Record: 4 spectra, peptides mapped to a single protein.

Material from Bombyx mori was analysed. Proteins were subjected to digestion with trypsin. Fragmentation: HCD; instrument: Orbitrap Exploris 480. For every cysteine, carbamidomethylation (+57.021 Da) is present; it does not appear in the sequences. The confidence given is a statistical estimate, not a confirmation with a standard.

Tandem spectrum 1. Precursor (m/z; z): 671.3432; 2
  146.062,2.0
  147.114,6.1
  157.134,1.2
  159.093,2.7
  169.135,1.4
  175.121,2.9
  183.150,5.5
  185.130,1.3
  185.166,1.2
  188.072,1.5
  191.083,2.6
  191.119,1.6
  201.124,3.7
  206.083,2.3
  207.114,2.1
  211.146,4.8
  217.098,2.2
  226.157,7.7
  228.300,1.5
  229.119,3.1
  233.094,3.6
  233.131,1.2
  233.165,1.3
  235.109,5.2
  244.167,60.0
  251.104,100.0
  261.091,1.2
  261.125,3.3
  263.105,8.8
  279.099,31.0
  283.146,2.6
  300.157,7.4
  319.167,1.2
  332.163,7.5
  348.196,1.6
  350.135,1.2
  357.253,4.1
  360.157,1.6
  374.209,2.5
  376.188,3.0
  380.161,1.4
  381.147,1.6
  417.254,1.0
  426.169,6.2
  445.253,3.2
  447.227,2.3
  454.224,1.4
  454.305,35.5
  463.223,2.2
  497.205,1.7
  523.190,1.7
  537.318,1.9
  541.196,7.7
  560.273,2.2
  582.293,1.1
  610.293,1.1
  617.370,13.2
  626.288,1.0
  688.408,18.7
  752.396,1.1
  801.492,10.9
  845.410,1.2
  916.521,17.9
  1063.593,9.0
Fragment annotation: [(147.114, "y1"), (244.167, "y2"), (357.253, "y3"), (454.305, "y4"), (617.370, "y5"), (688.408, "y6"), (801.492, "y7"), (916.521, "y8"), (1063.593, "y9"), (279.099, "b2"), (426.169, "b3"), (541.196, "b4"), (226.157, "y2-H2O"), (261.091, "b2-H2O"), (523.190, "b4-H2O"), (251.104, "a2"), (157.134, "internal-IA-CO"), (183.150, "internal-PL-CO"), (185.130, "internal-IA"), (201.124, "internal-DI-CO"), (207.114, "internal-AY-CO"), (211.146, "internal-PL"), (229.119, "internal-DI"), (233.131, "internal-YP-CO"), (235.109, "internal-AY"), (261.125, "internal-YP"), (263.105, "internal-FD"), (300.157, "internal-DIA"), (332.163, "internal-AYP"), (348.196, "internal-IAY"), (374.209, "internal-YPL"), (376.188, "internal-FDI"), (447.227, "internal-FDIA"), (463.223, "internal-DIAY")]
Potential peptides:
#1 DYFDIAYPLPK, 0.99

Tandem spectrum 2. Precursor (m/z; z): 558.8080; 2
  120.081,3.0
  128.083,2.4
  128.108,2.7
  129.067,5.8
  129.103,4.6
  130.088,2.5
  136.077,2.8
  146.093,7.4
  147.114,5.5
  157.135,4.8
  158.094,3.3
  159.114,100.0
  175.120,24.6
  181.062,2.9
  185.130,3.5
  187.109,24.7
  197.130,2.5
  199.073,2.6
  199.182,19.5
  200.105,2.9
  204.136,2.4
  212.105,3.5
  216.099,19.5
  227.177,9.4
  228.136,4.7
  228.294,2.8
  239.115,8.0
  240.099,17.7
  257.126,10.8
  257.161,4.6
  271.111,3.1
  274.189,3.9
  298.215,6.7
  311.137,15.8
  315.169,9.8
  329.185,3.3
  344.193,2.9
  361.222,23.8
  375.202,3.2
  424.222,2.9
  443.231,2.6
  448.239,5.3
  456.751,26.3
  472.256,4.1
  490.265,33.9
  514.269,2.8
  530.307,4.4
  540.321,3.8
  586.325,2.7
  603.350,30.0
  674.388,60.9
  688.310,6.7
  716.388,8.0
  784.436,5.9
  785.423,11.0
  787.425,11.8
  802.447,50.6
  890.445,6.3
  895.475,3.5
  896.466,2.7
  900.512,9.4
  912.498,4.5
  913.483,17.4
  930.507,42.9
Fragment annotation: [(175.120, "y1"), (274.189, "y2"), (361.222, "y3"), (490.265, "y4"), (603.350, "y5"), (674.388, "y6"), (802.447, "y7"), (930.507, "y8"), (187.109, "b2"), (315.169, "b3"), (443.231, "b4"), (514.269, "b5"), (158.094, "y1-NH3"), (257.161, "y2-NH3"), (344.193, "y3-NH3"), (472.256, "y4-H2O"), (586.325, "y5-NH3"), (329.185, "y6-NH3²⁺"), (784.436, "y7-H2O"), (785.423, "y7-NH3"), (912.498, "y8-H2O"), (913.483, "y8-NH3"), (456.751, "y8-H2O²⁺"), (159.114, "a2"), (157.135, "internal-AL-CO"), (185.130, "internal-AL"), (200.105, "internal-QA"), (228.136, "internal-VQ"), (257.126, "internal-QQ")]
Potential peptides:
#1 SVQQALESVR, 0.99

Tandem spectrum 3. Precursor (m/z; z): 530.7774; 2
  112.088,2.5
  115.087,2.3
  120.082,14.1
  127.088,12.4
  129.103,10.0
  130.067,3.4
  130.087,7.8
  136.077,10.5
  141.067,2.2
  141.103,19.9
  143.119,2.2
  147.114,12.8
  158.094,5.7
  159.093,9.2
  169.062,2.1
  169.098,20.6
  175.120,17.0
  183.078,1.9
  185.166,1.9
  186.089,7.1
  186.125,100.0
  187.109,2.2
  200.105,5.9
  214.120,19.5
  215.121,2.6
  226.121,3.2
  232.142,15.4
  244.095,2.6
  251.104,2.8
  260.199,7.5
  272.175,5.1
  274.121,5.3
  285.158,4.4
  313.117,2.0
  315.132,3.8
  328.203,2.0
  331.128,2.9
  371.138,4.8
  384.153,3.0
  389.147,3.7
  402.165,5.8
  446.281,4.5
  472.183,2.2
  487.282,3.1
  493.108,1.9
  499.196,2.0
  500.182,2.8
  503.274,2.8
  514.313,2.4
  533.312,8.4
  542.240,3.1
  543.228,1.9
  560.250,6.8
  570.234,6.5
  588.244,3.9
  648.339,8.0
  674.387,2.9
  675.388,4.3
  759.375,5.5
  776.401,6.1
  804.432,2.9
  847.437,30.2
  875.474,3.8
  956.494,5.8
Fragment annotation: [(147.114, "y1"), (260.199, "y2"), (446.281, "y3"), (533.312, "y4"), (648.339, "y5"), (776.401, "y6"), (847.437, "y7"), (214.120, "b2"), (285.158, "b3"), (129.103, "y1-H2O"), (130.087, "y1-NH3"), (759.375, "y6-NH3"), (186.125, "a2"), (200.105, "internal-AQ"), (244.095, "internal-QD"), (274.121, "internal-SW"), (313.117, "internal-QDS-H2O"), (315.132, "internal-AQD"), (331.128, "internal-QDS"), (371.138, "internal-DSW-H2O"), (389.147, "internal-DSW"), (402.165, "internal-AQDS"), (159.093, "W immonium")]
Potential peptides:
#1 NVAQDSWIK, 0.99

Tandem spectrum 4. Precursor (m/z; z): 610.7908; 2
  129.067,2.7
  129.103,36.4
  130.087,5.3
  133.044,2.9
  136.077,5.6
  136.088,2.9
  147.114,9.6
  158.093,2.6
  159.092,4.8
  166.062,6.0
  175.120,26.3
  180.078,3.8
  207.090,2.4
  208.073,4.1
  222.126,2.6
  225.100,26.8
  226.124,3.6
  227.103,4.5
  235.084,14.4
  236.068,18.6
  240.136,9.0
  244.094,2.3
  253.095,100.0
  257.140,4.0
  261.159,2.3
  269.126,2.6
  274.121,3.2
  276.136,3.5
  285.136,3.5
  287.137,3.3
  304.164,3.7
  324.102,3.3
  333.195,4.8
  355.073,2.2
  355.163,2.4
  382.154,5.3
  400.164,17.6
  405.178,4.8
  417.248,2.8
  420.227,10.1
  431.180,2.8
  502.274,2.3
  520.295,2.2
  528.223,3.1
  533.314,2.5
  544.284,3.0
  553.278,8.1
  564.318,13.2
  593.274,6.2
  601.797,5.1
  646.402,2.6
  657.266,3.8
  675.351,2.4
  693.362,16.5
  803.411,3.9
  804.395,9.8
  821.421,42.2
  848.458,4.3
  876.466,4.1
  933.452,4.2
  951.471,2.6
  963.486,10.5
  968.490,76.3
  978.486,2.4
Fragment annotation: [(175.120, "y1"), (304.164, "y2"), (417.248, "y3"), (564.318, "y4"), (693.362, "y5"), (821.421, "y6"), (968.490, "y7"), (553.278, "y8²⁺"), (253.095, "b2"), (400.164, "b3"), (528.223, "b4"), (657.266, "b5"), (158.093, "y1-NH3"), (287.137, "y2-NH3"), (675.351, "y5-H2O"), (803.411, "y6-H2O"), (804.395, "y6-NH3"), (951.471, "y7-NH3"), (235.084, "b2-H2O"), (382.154, "b3-H2O"), (225.100, "a2"), (257.140, "internal-HF-CO"), (276.136, "internal-FQ"), (285.136, "internal-HF"), (405.178, "internal-FQE")]
Potential peptides:
#1 DHFQEFIER, 0.99

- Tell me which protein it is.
  Aminopeptidase (101743240, I3VR81).

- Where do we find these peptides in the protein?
  DYFDIAYPLPK (328-338), NVAQDSWIK (604-612), DHFQEFIER (864-872), SVQQALESVR (914-923).

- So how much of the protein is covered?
  39 of 944 amino acid residues (4%).